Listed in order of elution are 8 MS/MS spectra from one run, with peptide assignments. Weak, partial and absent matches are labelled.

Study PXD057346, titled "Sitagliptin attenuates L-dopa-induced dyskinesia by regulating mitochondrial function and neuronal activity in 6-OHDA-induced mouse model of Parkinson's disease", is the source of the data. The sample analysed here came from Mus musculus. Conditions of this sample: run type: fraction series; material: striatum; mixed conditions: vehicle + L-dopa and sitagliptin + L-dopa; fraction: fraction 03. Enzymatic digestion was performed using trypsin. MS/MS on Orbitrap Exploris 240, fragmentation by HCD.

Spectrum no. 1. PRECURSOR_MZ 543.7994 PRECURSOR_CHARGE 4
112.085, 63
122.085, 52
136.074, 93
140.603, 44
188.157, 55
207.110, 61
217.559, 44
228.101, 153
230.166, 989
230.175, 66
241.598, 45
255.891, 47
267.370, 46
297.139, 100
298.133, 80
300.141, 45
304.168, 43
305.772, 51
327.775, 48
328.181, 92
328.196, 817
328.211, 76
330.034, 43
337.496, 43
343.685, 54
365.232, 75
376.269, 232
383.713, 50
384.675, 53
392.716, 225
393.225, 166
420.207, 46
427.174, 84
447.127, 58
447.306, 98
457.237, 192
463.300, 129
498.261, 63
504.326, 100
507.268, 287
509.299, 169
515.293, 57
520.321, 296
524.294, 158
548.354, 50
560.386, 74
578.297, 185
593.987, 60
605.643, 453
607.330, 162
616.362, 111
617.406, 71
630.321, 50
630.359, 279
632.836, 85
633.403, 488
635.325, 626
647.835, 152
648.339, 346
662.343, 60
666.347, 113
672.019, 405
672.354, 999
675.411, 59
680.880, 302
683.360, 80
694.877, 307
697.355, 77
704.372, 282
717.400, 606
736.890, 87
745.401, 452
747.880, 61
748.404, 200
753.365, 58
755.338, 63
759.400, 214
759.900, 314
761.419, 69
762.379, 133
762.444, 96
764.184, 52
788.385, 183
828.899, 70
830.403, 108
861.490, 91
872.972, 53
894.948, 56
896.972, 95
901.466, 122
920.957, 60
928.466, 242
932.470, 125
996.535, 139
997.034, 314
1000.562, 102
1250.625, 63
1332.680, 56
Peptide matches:
1. [+229.1629]-YNQILRIEEELGSK[+229.1629], carrying a sodium ion in place of a proton (+21.982 Da) at an undetermined site | 90%
Fragment ions: 230.17 [tag ion]; 635.33 [b3]; 633.40 [y4]; 694.88 [b9++]; 520.32 [y3]; 507.27 [b2]; 704.37 [y10-NH3++]; 630.36 [b8++]; 376.27 [y1]; 392.72 [y5++]; 748.40 [b4]; 457.24 [y6++]; 578.30 [y8++]; 509.30 [b6++]; 393.23 [b1]; 607.33 [a3]; 647.84 [y9-NH3++]; 463.30 [y2]; 1000.56 [b6-NH3]; 136.07 [imm Y]; 861.49 [b5]; 365.23 [a1]; 112.09 [imm R-NH3]; 593.99 [y13+++]; 383.71 [y5-H2O++]

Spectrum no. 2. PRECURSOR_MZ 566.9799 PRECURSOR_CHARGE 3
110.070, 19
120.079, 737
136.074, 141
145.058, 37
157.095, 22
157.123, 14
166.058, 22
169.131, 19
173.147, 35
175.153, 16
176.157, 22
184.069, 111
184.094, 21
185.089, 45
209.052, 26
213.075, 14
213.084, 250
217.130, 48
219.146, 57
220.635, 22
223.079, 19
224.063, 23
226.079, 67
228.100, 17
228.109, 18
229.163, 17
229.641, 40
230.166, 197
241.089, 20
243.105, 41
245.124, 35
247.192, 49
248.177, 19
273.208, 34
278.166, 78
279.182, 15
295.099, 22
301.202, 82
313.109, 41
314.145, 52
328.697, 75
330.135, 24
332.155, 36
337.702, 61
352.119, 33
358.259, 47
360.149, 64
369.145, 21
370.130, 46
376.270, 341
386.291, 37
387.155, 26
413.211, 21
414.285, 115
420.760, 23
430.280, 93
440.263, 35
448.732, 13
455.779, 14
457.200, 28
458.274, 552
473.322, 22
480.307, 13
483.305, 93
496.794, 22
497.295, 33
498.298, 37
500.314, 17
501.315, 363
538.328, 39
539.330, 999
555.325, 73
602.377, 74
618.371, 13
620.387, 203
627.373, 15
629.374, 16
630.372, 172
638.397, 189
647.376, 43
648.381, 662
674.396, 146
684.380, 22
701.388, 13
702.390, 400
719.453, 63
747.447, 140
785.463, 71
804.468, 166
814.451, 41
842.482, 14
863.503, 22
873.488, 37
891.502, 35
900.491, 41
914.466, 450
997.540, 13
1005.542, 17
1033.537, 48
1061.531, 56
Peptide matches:
1. [+229.1629]-K[+100.0160]PFPDFVYK[+229.1629] | 90%
Fragment ions: 539.33 [y2]; 120.08 [imm F]; 458.27 [b1]; 914.47 [b5]; 702.39 [b3]; 376.27 [y1]; 213.08 [int. PD]; 620.39 [y3-H2O]; 230.17 [tag ion]; 638.40 [y3]; 674.40 [a3]; 136.07 [imm Y]; 430.28 [a1]; 278.17 [b2++]; 555.33 [b2]; 785.46 [y4]; 360.15 [int. FPD]; 1061.53 [b6]; 217.13 [int. PF-CO]; 1033.54 [a6]; 358.26 [y1-H2O]; 185.09 [int. PD-CO]; 900.49 [y5]; 229.64 [b1++]; 245.12 [int. PF]; 457.20 [int. PFPD]; 684.38 [b3-H2O]; 997.54 [y6]; 448.73 [b5-H2O++]

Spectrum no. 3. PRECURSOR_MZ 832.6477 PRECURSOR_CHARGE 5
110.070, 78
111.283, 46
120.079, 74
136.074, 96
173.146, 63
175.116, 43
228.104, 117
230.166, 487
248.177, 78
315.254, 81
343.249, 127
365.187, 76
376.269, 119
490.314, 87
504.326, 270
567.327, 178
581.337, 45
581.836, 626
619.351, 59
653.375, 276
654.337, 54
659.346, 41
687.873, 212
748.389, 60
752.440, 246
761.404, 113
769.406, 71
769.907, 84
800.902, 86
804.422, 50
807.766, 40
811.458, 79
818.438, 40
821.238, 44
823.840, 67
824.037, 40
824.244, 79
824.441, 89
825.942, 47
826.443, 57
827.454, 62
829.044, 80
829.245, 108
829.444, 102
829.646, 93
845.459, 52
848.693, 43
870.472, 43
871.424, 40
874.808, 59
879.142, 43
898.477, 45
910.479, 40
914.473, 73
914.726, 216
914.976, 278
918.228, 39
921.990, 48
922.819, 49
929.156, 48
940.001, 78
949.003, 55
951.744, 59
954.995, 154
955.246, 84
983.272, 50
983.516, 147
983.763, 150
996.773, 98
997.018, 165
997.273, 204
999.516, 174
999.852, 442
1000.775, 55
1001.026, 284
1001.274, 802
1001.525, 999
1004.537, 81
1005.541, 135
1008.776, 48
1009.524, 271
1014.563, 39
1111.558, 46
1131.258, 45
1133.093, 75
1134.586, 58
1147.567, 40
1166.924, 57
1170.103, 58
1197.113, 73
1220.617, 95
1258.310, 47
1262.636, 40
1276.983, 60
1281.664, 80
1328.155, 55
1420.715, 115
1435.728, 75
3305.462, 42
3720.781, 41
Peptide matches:
1. [+229.1629]-LFYVPQRPYMTLGTLRDQVIYPDGK[+229.1629]EDQK[+229.1629] with an M+1 precursor | 98%
Fragment ions: 581.84 [y6++]; 230.17 [tag ion]; 999.85 [b23+++ iso1]; 653.38 [b3]; 504.33 [y2]; 752.44 [b4]; 687.87 [y8++]; 567.33 [b7++]; 999.52 [b23+++]; 997.02 [y13++]; 1005.54 [b15++]; 343.25 [b1]; 376.27 [y1]; 829.25 [prec-NH3^5 iso1]; 829.44 [prec-NH3^5 iso2]; 136.07 [imm Y]; 829.65 [prec-NH3^5 iso3]; 490.31 [b2]; 769.91 [y9++ iso1]; 315.25 [a1]; 829.04 [prec-NH3^5]; 940.00 [b14-H2O++]; 120.08 [imm F]; 769.41 [y9++]; 748.39 [y4]; 619.35 [y3]; 826.44 [y10++ iso1]; 949.00 [b14++]; 804.42 [b11-H2O++]; 825.94 [y10++]; 898.48 [b13++]; 659.35 [int. DGK[+229.1629]E]; 871.42 [int. PDGK[+229.1629]ED]

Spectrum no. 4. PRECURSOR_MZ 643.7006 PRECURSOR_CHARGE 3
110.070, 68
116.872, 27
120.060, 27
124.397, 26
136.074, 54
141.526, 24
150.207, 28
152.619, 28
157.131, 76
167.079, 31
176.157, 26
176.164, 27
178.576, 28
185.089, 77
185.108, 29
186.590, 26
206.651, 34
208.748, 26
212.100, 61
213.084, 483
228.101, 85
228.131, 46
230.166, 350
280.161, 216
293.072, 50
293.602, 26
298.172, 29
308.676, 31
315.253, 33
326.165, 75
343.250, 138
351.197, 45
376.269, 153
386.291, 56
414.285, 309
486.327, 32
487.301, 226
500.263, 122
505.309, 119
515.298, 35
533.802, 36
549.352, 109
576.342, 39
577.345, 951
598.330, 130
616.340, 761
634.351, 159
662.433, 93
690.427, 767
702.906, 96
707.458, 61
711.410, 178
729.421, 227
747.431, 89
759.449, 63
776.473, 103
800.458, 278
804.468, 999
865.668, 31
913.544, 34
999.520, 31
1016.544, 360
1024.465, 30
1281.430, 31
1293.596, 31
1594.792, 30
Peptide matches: unknown

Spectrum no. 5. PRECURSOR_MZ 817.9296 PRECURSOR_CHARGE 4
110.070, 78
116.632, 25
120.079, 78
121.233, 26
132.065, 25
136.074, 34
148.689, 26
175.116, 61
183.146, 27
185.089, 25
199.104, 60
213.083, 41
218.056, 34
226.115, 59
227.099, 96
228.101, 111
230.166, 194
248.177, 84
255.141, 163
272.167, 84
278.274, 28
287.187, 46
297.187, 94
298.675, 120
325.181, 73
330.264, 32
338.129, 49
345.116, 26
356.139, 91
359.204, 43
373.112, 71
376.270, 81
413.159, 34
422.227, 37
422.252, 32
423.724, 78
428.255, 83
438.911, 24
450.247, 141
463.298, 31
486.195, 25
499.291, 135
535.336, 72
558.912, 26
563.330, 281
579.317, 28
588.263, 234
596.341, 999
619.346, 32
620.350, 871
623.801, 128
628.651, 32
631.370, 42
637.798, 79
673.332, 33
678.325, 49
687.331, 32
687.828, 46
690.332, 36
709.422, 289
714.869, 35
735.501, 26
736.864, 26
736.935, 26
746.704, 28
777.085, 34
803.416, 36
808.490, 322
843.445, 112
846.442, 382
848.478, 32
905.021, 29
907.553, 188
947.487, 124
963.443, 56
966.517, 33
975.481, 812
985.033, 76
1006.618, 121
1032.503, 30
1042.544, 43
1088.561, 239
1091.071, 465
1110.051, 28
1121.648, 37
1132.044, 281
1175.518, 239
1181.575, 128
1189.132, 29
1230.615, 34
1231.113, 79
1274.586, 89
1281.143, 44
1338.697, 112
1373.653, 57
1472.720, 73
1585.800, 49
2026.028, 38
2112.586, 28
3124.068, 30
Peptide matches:
1. [+229.1629]-GYLGPEQ[+0.9840]LPDC[+57.0215]LK[+229.1629]GC[+57.0215]DVVVIPAGVPR | 99%
Fragment ions: 596.34 [y6]; 620.35 [b4]; 975.48 [b7]; 1091.07 [y18++]; 846.44 [b6]; 808.49 [y8]; 709.42 [y7]; 1132.04 [b16++]; 563.33 [b3]; 1088.56 [b8]; 230.17 [tag ion]; 907.55 [y9]; 255.14 [y2-NH3]; 450.25 [b2]; 499.29 [y5]; 1181.58 [b17++]; 947.49 [a7]; 1006.62 [y10]; 298.68 [y6++]; 1338.70 [y13]; 843.45 [int. PDC[+57.0215]LK[+229.1629]]; 227.10 [int. PE]; 356.14 [int. PEQ[+0.9840]]; 272.17 [y2]; 428.26 [y4]; 1231.11 [b18++]; 985.03 [y16++]; 325.18 [int. PAGV]; 535.34 [a3]; 373.11 [int. PDC[+57.0215]]; 175.12 [y1]; 199.10 [int. PE-CO]; 226.12 [int. PAG]; 338.13 [int. PEQ[+0.9840]-H2O]; 287.19 [b1]; 1042.54 [y17++]; 631.37 [int. C[+57.0215]LK[+229.1629]]; 213.08 [int. PD]; 1121.65 [y11]; 690.33 [int. K[+229.1629]GC[+57.0215]D]; 218.06 [int. GC[+57.0215]]; 413.16 [int. GPEQ[+0.9840]]; 136.07 [imm Y]; 422.25 [a2]; 848.48 [y14++]; 905.02 [y15++]; 579.32 [y6-NH3]; 486.20 [int. LPDC[+57.0215]]; 185.09 [int. PD-CO]

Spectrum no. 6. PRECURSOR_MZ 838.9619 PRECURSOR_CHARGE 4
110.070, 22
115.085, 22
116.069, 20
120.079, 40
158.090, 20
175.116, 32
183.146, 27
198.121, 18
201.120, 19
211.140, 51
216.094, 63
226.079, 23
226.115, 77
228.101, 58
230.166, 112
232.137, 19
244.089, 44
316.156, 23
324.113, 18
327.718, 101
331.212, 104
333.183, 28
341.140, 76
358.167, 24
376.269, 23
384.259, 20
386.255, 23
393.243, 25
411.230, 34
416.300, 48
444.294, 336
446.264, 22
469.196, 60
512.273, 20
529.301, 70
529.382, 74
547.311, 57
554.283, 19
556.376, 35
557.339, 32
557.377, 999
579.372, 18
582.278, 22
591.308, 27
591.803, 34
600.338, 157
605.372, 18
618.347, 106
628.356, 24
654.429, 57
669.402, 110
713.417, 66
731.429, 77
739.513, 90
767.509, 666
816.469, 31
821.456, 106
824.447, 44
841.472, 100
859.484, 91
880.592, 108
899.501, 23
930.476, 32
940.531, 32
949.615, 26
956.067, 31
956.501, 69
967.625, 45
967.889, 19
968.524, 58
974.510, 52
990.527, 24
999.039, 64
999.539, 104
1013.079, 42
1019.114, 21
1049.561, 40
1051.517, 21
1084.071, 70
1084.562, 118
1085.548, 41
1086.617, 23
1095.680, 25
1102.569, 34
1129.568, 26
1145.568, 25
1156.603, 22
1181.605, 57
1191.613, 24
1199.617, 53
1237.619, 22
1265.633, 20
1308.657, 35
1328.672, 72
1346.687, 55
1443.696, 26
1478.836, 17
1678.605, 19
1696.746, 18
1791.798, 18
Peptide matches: none found

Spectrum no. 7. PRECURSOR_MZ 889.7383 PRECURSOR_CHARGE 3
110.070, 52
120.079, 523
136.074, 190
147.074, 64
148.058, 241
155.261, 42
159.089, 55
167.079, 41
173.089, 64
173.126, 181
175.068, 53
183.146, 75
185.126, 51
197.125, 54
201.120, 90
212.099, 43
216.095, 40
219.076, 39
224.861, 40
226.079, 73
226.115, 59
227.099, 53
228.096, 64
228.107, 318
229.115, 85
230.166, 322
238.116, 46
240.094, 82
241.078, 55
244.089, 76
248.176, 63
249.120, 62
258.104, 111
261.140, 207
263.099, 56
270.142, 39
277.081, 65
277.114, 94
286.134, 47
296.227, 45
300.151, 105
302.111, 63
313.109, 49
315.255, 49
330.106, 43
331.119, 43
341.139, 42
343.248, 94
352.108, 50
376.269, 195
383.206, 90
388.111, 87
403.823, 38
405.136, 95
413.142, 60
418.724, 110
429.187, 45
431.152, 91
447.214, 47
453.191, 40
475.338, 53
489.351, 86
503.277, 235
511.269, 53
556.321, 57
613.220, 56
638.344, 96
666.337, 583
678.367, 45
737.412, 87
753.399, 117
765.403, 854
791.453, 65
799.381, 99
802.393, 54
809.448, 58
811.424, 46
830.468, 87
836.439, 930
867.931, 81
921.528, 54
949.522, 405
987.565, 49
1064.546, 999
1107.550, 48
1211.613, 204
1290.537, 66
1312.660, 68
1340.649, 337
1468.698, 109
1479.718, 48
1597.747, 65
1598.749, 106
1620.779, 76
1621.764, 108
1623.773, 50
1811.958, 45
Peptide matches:
1. [+229.1629]-LC[+57.0215]YVALDFEQEM[+15.9949]ATAASSSSLE | 99%
Fragment ions: 1064.55 [b7]; 836.44 [b5]; 765.40 [b4]; 666.34 [b3]; 120.08 [imm F]; 949.52 [b6]; 1340.65 [b9]; 230.17 [tag ion]; 148.06 [y1]; 503.28 [b2]; 261.14 [y2]; 1211.61 [b8]; 136.07 [imm Y]; 173.13 [int. SL-CO]; 258.10 [int. EQ]; 1468.70 [b10]; 1598.75 [b11 iso1]; 300.15 [int. ALD]; 638.34 [a3]; 405.14 [int. QEM[+15.9949]]; 343.25 [b1]; 277.11 [int. FE]; 201.12 [int. SL]; 737.41 [a4]; 229.12 [int. LD]; 240.09 [int. EQ-H2O]; 1312.66 [a9]; 1597.75 [b11]; 277.08 [int. EM[+15.9949]]; 173.09 [int. AT]; 147.07 [int. SS-CO]; 249.12 [int. FE-CO]; 263.10 [int. DF]; 921.53 [a6]; 175.07 [int. SS]; 185.13 [int. AL]; 315.26 [a1]; 447.21 [int. ALDF]; 219.08 [int. M[+15.9949]A]

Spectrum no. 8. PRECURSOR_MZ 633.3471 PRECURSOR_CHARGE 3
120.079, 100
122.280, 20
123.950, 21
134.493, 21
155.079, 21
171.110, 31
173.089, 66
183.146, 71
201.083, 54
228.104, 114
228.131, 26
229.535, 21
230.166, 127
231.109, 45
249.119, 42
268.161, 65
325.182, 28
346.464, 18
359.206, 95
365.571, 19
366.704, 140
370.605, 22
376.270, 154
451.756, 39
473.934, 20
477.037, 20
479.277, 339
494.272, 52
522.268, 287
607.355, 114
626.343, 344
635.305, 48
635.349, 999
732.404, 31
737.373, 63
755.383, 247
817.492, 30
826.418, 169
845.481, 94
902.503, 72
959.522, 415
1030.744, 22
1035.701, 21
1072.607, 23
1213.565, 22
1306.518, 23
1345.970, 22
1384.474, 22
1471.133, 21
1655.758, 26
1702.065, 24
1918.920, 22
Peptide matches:
1. [+229.1629]-EYLPIGGLAEFCK[+229.1629] | 99%
Fragment ions: 635.35 [b3]; 959.52 [b7]; 626.34 [y3]; 479.28 [y2]; 522.27 [b2]; 755.38 [y4]; 826.42 [y5]; 376.27 [y1]; 230.17 [tag ion]; 607.36 [a3]; 120.08 [imm F]; 359.21 [b1]; 845.48 [b5]; 902.50 [b6]; 173.09 [int. AE-CO]; 268.16 [int. PIG]; 737.37 [y4-H2O]; 201.08 [int. AE]; 494.27 [a2]; 732.40 [b4]; 171.11 [int. IG]; 817.49 [a5]; 325.18 [int. PIGG]; 228.13 [int. IGG]; 1072.61 [b8]